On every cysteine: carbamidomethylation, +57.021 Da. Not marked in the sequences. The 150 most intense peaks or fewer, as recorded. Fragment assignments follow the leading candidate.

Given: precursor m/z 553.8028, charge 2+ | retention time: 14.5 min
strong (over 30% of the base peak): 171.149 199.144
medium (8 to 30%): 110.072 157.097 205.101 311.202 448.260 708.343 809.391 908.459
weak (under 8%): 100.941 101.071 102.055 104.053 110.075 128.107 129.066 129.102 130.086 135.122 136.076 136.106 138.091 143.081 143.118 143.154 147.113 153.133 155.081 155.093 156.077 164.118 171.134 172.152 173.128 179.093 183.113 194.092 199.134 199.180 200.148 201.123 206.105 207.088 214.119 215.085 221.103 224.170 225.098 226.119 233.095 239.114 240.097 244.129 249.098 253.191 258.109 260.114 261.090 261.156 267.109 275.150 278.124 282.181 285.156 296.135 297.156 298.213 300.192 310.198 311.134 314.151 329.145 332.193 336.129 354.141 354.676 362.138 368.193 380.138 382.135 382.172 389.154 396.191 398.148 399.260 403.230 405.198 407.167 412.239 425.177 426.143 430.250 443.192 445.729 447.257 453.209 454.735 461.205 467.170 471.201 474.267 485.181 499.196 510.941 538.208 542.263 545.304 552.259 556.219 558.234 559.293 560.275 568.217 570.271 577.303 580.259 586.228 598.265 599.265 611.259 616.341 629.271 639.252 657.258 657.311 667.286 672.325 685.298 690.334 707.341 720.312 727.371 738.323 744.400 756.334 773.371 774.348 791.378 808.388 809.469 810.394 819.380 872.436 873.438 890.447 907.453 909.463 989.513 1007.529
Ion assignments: 153.133 y1; 224.170 y2; 311.202 y3; 448.260 y4; 577.303 y5; 708.343 y6; 354.676 y6++; 809.391 y7; 405.198 y7++; 908.459 y8; 454.735 y8++; 1007.529 y9; 199.144 b2; 298.213 b3; 399.260 b4; 135.122 y1-H2O; 136.106 y1-NH3; 430.250 y4-H2O; 559.293 y5-H2O; 560.275 y5-NH3; 690.334 y6-H2O; 791.378 y7-H2O; 396.191 y7-H2O++; 890.447 y8-H2O; 445.729 y8-H2O++; 989.513 y9-H2O; 171.149 a2; 173.128 int VT-CO; 183.113 int VT-H2O; 201.123 int VT; 205.101 int TM-CO; 207.088 int HS-H2O; 215.085 int TM-H2O; 225.098 int HS; 233.095 int TM; 239.114 int EH-CO; 249.098 int EH-H2O; 261.090 int ME; 267.109 int EH; 278.124 int HSA-H2O; 282.181 int VVT-H2O; 296.135 int HSA; 300.192 int VVT; 336.129 int EHS-H2O; 354.141 int EHS; 362.138 int TME; 380.138 int MEH-H2O; 398.148 int MEH; 425.177 int EHSA; 461.205 int VTME; 485.181 int MEHS; 499.196 int TMEH; 102.055 immonium E; 104.053 immonium M; 110.072 immonium H; 172.152 a2 isotope; 200.148 b2 isotope; 206.105 int TM-CO isotope; 810.394 y7 isotope; 909.463 y8 isotope
ID: VVVTMEHSAK[Label:13C(6)] - near certain
Precursor error: +1.2 ppm
Explained intensity: 73%
Bonds covered: 9 of 9
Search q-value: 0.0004
Stretches of unproven order: none

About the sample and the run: The sample was prepared from Mus musculus. Sample conditions: treatment: germ-free. Proteins were subjected to digestion with trypsin. Fragmentation mode: HCD.